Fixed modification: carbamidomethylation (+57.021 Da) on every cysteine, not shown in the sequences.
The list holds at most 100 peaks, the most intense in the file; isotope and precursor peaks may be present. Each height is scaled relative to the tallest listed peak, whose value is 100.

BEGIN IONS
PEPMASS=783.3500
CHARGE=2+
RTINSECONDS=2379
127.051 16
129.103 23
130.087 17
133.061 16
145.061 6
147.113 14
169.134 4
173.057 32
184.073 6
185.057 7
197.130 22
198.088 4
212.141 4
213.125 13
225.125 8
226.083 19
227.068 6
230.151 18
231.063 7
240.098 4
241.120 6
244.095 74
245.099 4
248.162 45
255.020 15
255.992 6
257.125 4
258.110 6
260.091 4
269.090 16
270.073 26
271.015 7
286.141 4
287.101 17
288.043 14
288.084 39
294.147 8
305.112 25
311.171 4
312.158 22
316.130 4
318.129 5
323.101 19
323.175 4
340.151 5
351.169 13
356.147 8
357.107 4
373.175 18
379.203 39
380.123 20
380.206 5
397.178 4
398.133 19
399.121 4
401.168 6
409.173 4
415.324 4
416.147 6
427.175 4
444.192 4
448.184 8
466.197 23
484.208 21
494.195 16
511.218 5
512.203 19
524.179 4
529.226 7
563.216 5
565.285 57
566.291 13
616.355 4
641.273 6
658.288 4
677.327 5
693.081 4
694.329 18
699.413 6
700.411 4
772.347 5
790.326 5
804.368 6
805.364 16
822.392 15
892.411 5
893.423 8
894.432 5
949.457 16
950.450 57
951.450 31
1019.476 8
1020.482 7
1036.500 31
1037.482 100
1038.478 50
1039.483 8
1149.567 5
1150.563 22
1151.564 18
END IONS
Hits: {"GDDQLSGAQQ[+0.9840]WMTK": "very high"}
PTMs: deamidation on Q10
Calculated mass: 1564.6828 Da
Share of listed intensity explained: 61%
Bond coverage: 12 of 13
From protein: Proline-rich protein PRCC (PRCC, Q92733)
Position in protein: 415-428
Protein's organism: Homo sapiens
Fragment assignments: 129.103 y1-H2O | 130.087 y1-NH3 | 145.061 a2 | 147.113 y1 | 173.057 b2 | 230.151 y2-H2O | 231.063 internal-DD | 244.095 internal-DQ | 245.099 internal-DQ iso1 | 248.162 y2 | 257.125 internal-GAQ | 258.110 internal-QQ[+0.9840] | 260.091 a3 | 270.073 b3-H2O | 288.084 b3 | 316.130 internal-Q[+0.9840]W | 318.129 internal-WM | 379.203 y3 | 380.206 y3 iso1 | 398.133 b4-H2O | 399.121 b4-NH3 | 416.147 b4 | 444.192 internal-QQ[+0.9840]W | 511.218 b5-H2O | 512.203 b5-NH3 | 529.226 b5 | 565.285 y4 | 566.291 y4 iso1 | 694.329 y5 | 804.368 y6-H2O | 805.364 y6-NH3 | 822.392 y6 | 893.423 y7 | 894.432 y7 iso1 | 950.450 y8 | 951.450 y8 iso1 | 1019.476 y9-H2O | 1020.482 y9-H2O iso1 | 1037.482 y9 | 1038.478 y9 iso1 | 1039.483 y9 iso2 | 1150.563 y10 | 1151.564 y10 iso1

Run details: Taxon: Homo sapiens. The digesting enzyme was trypsin. Fragmentation method: HCD.